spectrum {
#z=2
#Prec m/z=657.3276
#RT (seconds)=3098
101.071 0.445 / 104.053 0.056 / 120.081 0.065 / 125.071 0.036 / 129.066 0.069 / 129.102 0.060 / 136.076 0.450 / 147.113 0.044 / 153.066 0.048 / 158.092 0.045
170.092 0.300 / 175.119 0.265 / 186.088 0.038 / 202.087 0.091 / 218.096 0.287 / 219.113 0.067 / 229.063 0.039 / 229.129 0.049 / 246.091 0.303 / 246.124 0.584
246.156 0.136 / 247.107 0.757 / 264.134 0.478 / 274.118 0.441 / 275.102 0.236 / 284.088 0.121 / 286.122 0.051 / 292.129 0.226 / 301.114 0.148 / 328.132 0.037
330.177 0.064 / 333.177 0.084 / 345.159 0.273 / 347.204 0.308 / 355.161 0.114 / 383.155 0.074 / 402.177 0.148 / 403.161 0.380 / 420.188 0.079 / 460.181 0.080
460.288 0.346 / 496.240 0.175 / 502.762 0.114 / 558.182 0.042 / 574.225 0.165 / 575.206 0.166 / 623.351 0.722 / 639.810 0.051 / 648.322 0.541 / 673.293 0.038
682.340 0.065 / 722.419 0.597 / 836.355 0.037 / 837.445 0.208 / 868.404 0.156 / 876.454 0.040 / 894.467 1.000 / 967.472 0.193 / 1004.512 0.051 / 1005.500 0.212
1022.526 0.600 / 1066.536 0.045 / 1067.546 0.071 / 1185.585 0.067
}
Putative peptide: QYQGDVYLTAR
Assignment confidence: secure, 99%
Other candidates: n/a
Modified residues: none
Theoretical neutral mass: 1312.6412 Da
Precursor error: -0.4 ppm
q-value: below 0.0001
Protein: carbonyl reductase (NADPH) (cbr1, A0A1L2DSA5)
Protein positions: 26-36
Neutral mass: 1312.641 Da
Residues whose order the peaks leave open: none
Peaks accounted for: 101.071 [a1]; 136.076 [immonium Y]; 158.092 [y1-NH3]; 175.119 [y1]; 186.088 [QG internal]; 229.129 [y2-NH3]; 246.156 [y2]; 264.134 [a2]; 274.118 [b2-H2O]; 275.102 [b2-NH3]; 292.129 [b2]; 301.114 [QGD internal]; 330.177 [y3-NH3]; 347.204 [y3]; 402.177 [b3-H2O]; 403.161 [b3-NH3]; 420.188 [b3]; 460.181 [b4-NH3]; 460.288 [y4]; 502.762 [y9-H2O 2+]; 574.225 [b5-H2O]; 575.206 [b5-NH3]; 623.351 [y5]; 648.322 [precursor-H2O 2+]; 673.293 [b6-H2O]; 722.419 [y6]; 836.355 [b7-H2O]; 837.445 [y7]; 876.454 [y8-H2O]; 894.467 [y8]; 1004.512 [y9-H2O]; 1005.500 [y9-NH3]; 1022.526 [y9]; 1185.585 [y10]

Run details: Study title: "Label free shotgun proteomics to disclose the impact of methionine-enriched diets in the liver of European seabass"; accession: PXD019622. Sample source (organism): Dicentrarchus labrax. Experimental condition: material: liver; time: 85 days of feeding. Protein cleavage by trypsin. The peptides were measured on Q Exactive.